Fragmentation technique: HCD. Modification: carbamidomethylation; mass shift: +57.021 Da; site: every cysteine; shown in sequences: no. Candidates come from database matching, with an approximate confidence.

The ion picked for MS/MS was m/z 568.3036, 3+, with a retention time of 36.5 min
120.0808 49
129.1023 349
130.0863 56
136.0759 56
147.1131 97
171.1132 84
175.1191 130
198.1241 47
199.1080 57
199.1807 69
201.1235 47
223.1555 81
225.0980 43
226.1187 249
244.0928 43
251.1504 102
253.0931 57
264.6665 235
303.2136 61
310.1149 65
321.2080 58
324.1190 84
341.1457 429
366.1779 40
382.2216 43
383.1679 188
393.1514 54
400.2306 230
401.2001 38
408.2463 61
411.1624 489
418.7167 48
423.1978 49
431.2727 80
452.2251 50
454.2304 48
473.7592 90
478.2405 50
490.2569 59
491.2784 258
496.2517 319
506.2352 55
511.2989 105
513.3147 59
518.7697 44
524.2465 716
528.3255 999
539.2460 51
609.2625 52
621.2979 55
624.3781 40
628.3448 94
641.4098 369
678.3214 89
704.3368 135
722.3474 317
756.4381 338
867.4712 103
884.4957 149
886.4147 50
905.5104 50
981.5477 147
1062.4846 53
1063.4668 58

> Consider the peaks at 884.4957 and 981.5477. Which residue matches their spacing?
The distance between the peaks is 97.0520, which fits the residue mass of proline (P), 97.0528.

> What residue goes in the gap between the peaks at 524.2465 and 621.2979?
The gap comes to 97.0514. The residue that fits is proline (P), residue mass 97.0528.

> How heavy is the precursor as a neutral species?
A neutral mass of 1701.889 Da follows from (m/z − 1.00728) × 3.

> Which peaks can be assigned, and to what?
ion	m/z
y1	147.1131
y2	303.2136
y3	431.2727
y4	528.3255
y4++	264.6665
y5	641.4098
y5++	321.2080
y6	756.4381
y7	884.4957
y8	981.5477
y8++	491.2784
b4	411.1624
b5	524.2465
b6	621.2979
b7	722.3474
b10	1062.4846
y1-H2O	129.1023
y1-NH3	130.0863
y4-NH3	511.2989
y5-NH3	624.3781
y7-NH3	867.4712
b4-H2O	393.1514
b5-H2O	506.2352
b7-H2O	704.3368
b8-H2O++	401.2001
a4	383.1679
a5	496.2517
internal PT-CO	171.1132
internal PQ-CO	198.1241
internal PT	199.1080
internal HI-CO	223.1555
internal DH-CO	225.0980
internal PQ	226.1187
internal QD	244.0928
internal HI	251.1504
internal DH	253.0931
internal GDH	310.1149
internal PQD	341.1457
internal DHI	366.1779
internal PQR	382.2216
internal GDHI	423.1978
internal PQDL	454.2304
internal PTPQD	539.2460

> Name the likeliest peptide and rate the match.
TGDHIPTPQDLPQRK (0.99)